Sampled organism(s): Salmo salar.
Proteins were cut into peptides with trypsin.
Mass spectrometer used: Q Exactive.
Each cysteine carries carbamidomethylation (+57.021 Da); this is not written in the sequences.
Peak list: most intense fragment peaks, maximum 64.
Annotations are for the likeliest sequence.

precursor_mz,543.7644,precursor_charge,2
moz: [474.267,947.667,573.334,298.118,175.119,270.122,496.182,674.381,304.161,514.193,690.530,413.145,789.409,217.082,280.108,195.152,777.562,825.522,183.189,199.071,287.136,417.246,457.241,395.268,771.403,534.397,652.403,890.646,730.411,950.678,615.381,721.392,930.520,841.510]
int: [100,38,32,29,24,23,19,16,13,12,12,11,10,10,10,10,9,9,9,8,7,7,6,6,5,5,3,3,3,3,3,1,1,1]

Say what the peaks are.
175.119: y1
199.071: int DT-H2O
217.082: int DT
270.122: a2
280.108: b2-H2O
287.136: y2-NH3
298.118: b2
304.161: y2
413.145: b3
417.246: y3
457.241: y4-NH3
474.267: y4
496.182: b4-H2O
514.193: b4
573.334: y5
674.381: y6
771.403: y7-H2O
789.409: y7

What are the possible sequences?
(-17.03)-QWDTVGLER
Conf.: near certain, 99%
Other candidates: n/a